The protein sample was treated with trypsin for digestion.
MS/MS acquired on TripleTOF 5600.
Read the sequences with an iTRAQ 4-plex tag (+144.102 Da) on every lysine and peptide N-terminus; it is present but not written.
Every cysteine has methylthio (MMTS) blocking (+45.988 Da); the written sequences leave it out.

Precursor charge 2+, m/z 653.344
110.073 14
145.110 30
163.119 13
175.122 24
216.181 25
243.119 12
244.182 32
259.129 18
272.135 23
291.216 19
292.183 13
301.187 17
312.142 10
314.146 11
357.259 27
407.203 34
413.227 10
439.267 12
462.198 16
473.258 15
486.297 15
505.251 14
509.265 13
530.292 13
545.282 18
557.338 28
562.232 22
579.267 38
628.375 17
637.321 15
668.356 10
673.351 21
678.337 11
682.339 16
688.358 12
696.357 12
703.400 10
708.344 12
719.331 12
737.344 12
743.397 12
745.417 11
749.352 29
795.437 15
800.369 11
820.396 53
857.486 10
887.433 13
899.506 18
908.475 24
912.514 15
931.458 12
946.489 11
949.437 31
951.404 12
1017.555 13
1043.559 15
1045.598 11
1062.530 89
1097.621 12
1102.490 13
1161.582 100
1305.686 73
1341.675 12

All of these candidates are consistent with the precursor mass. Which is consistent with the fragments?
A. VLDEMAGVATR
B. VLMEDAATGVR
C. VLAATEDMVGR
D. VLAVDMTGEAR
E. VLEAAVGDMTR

VLEAAVGDMTR, labeled E.

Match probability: 99%
Marked peaks: 1062.530 y10, 1305.686 parent, 820.396 y8, 579.267 y5, 407.203 y3, 244.182 b1, 949.437 y9, 145.110 tag ion, 749.352 y7, 557.338 b4, 357.259 b2, 216.181 a1, 175.122 y1, 562.232 y5-17, 899.506 b8, 628.375 b5, 486.297 b3, 678.337 y6